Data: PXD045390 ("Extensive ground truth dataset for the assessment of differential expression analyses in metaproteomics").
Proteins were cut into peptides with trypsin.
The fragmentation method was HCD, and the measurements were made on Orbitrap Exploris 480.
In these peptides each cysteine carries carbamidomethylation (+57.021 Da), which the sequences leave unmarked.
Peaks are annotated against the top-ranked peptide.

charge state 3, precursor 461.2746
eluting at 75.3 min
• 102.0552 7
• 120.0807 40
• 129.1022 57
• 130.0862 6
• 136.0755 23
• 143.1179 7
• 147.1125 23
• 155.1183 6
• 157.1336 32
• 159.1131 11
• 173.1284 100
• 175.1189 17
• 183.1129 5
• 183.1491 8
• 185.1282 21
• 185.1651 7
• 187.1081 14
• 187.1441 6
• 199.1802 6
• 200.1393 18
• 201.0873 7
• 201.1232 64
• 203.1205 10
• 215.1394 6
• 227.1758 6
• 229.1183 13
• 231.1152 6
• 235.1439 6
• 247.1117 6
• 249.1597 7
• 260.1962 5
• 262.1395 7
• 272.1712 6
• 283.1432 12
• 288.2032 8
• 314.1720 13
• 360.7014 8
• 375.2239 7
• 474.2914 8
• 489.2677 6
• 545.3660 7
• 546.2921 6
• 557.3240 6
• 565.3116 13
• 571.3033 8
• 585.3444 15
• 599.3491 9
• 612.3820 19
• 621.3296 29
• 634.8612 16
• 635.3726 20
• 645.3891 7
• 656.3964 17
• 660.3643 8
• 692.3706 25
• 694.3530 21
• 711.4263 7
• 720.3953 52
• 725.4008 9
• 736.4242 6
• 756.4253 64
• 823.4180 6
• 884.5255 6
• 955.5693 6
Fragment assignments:
175.1189: y(1)
288.2032: y(2)
546.2921: y(4)
756.4253: y(6)
884.5255: y(7)
955.5693: y(8)
599.3491: y(10)++
634.8612: y(11)++
185.1282: b(2)
314.1720: b(3)
157.1336: a(2)
102.0552: immonium E
Peptide candidates:
1) IAELAKPIEELR | near certain
Mods: none | Precursor mass error: +3.1 ppm | Matched intensity: 20% | Bonds covered: 9 of 11 | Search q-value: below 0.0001 | Residues whose order the peaks leave open: P7-I8
Probable co-eluting peptide: SLVM(ox)VLDK, charge 2, m/z 460.76; its peaks: y(1) 147.1125, b(2) 201.1232, y(2) 262.1395, y(3) 375.2239, y(4) 474.2914, y(5) 621.3296, y(6) 720.3953